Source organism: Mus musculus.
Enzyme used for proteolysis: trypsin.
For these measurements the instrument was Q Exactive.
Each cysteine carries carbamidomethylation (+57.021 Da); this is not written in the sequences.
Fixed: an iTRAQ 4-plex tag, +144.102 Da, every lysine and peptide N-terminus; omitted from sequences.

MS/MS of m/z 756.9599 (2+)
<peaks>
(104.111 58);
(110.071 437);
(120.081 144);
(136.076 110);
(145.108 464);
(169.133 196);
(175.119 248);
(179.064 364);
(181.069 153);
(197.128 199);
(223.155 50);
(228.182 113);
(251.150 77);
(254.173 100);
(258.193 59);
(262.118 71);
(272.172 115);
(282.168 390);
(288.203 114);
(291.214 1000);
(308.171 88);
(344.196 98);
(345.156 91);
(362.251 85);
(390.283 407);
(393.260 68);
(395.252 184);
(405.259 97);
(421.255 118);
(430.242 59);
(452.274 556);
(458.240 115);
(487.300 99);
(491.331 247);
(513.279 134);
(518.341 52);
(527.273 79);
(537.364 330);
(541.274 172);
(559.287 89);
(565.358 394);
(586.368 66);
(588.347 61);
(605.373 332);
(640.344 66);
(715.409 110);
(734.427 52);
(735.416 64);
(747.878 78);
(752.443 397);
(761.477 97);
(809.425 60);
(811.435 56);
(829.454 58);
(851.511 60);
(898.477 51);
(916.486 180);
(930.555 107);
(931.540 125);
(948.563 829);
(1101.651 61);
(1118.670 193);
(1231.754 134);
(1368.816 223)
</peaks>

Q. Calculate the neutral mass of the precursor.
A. 1511.905 Da, which is the difference m/z − 1.00728 multiplied by 2.

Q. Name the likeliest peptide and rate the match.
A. HLGLPVFNTVK
P(correct): 0.99
Not ruled out: none

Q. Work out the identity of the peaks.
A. [(291.214, "y1"), (390.283, "y2"), (491.331, "y3"), (605.373, "y4"), (752.443, "y5"), (851.511, "y6"), (948.563, "y7"), (1118.670, "y9"), (1231.754, "y10"), (282.168, "b1"), (395.252, "b2"), (452.274, "b3"), (565.358, "b4"), (761.477, "b6"), (588.347, "y4-NH3"), (734.427, "y5-H2O"), (735.416, "y5-NH3"), (930.555, "y7-H2O"), (931.540, "y7-NH3"), (1101.651, "y9-NH3"), (254.173, "a1"), (537.364, "a4"), (169.133, "internal-PV-CO"), (197.128, "internal-PV"), (262.118, "internal-FN"), (344.196, "internal-PVF"), (458.240, "internal-PVFN"), (559.287, "internal-PVFNT"), (110.071, "immonium H"), (120.081, "immonium F"), (145.108, "cleaved tag")]

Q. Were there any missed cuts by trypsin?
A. No, none.